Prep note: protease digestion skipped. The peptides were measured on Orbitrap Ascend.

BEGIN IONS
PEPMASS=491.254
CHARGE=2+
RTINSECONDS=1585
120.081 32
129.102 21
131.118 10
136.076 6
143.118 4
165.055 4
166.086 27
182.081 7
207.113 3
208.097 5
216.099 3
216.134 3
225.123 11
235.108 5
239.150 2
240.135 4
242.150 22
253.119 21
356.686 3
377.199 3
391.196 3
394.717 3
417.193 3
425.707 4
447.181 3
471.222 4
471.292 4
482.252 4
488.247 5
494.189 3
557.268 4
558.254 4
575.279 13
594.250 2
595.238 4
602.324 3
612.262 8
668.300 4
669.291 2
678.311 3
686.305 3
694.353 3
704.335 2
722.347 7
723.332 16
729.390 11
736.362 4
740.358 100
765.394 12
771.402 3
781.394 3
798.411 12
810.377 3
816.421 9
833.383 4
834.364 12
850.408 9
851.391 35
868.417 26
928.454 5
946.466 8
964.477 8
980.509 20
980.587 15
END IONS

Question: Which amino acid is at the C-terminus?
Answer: F, phenylalanine.

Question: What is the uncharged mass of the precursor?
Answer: By the relation M = (m/z − 1.00728) × 2, M is 980.493 Da.

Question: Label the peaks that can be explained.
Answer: [(120.081, "immonium F"), (166.086, "y1"), (225.123, "b2-NH3"), (235.108, "y2-H2O"), (242.150, "b2"), (253.119, "y2"), (356.686, "b7-NH3++"), (425.707, "y8-H2O++"), (471.292, "b4"), (482.252, "precursor-H2O++"), (494.189, "y5-NH3"), (594.250, "y6-H2O"), (595.238, "y6-NH3"), (612.262, "y6"), (722.347, "y7-H2O"), (723.332, "y7-NH3"), (729.390, "b7"), (740.358, "y7"), (798.411, "b8-H2O"), (816.421, "b8"), (850.408, "y8-H2O"), (851.391, "y8-NH3"), (868.417, "y8")]

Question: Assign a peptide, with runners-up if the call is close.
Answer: LQKTGSNSF
Est. probability: 0.99
Competing matches: n/a

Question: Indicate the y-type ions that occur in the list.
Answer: y1, y2, y6, y7 and y8.

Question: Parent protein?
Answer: Taperin (TPRN, Q4KMQ1), residues 197 to 205.

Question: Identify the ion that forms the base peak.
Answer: The signal at m/z 740.358 is annotated y7: the last 7 residues (KTGSNSF), charge 1+.